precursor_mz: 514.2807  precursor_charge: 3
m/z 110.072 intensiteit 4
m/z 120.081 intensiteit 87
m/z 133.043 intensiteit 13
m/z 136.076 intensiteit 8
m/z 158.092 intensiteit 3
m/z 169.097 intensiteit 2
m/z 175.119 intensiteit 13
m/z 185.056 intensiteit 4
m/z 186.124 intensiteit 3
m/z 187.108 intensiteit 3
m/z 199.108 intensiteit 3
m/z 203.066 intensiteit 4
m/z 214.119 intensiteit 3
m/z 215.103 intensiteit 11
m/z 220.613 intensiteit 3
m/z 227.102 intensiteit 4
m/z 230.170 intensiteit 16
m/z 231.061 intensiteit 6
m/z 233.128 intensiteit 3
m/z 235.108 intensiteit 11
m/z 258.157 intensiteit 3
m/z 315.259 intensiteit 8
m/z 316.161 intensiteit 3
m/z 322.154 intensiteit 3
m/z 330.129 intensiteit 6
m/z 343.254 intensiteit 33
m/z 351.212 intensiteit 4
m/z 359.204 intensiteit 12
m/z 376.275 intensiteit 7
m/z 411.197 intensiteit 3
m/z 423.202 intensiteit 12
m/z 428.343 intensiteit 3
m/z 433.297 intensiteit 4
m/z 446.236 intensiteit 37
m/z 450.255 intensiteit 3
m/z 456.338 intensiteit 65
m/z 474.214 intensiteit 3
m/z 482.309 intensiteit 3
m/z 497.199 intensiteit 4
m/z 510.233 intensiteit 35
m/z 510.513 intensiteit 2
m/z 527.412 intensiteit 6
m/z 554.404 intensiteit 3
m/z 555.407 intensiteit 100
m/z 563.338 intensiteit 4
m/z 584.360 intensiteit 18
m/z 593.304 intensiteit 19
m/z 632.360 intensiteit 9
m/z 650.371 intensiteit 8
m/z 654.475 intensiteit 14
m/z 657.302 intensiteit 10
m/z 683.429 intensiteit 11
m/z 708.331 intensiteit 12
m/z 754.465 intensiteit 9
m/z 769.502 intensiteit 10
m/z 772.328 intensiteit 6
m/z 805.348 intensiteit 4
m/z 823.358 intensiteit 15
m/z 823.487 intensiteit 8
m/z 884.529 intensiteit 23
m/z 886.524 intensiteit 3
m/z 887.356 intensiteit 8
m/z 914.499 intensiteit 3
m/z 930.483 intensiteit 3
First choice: [TMT6plex]-ILVVDDFSTM[Oxidation]R 99%
Molecular formula: C65[13C]4H114N15[15N]O21S
Monoisotopic mass: 1539.8170 Da
Precursor mass error: +2.1 ppm
Matched intensity: 78%
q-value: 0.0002
Species: Oceanidesulfovibrio marinus
Order not fixed by the main ion series: none
Interpreted peaks: 555.407 -> b3; 120.081 -> F immonium; 456.338 -> b2; 446.236 -> y4-CH4SO; 510.233 -> y4; 343.254 -> b1; 884.529 -> b6; 593.304 -> y5-CH4SO; 230.170 -> whole tag; 823.358 -> y7-CH4SO; 654.475 -> b4; 175.119 -> y1; 423.202 -> y3; 359.204 -> y3-CH4SO; 708.331 -> y6-CH4SO; 235.108 -> int(FS); 215.103 -> int(VD); 657.302 -> y5; 769.502 -> b5; 887.356 -> y7; 315.259 -> a1; 330.129 -> int(VDD); 527.412 -> a3; 772.328 -> y6; 231.061 -> int(DD); 203.066 -> int(DD-CO); 322.154 -> y2; 428.343 -> a2; 258.157 -> y2-CH4SO; 187.108 -> int(VD-CO); 158.092 -> y1-NH3

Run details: Sample from Oceanidesulfovibrio marinus. Experimental condition: run type: fraction series; strain: CS1; material: cells. Protease for the digest: trypsin. Instrument: Q Exactive Plus; fragmentation: HCD.